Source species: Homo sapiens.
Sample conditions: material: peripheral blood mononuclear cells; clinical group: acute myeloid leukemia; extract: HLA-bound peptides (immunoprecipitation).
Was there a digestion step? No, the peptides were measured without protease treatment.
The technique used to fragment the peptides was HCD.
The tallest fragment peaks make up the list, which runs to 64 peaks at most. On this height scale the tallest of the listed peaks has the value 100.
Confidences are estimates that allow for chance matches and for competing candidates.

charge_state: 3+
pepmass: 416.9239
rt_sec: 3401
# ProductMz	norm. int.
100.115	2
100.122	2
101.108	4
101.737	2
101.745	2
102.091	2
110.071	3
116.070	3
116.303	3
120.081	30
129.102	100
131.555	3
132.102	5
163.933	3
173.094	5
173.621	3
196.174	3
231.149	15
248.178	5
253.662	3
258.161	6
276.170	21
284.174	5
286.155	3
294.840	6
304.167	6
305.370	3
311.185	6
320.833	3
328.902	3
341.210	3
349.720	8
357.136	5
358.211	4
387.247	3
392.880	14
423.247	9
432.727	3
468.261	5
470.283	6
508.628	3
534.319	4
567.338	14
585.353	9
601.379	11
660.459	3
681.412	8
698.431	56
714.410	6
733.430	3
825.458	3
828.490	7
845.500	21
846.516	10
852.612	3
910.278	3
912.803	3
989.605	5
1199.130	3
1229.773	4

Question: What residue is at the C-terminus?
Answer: Residue: leucine or isoleucine (L/I).

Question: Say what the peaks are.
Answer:
132.10	y1 +I
601.38	y5
698.43	y6 +P
349.72	y6²⁺
845.50	y7 +F
423.25	y7²⁺
276.17	b2 +KF
681.41	y6-NH3
341.21	y6-NH3²⁺
258.16	b2-H2O
101.11	a1
248.18	a2
311.19	PGR internal
470.28	GRQK internal
567.34	PGRQK internal
120.08	imm. F

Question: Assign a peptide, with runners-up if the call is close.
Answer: KFKFPGRQKI
ID confidence: 0.99

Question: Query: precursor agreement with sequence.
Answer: Error -0.3 ppm vs. calculated m/z 416.9240.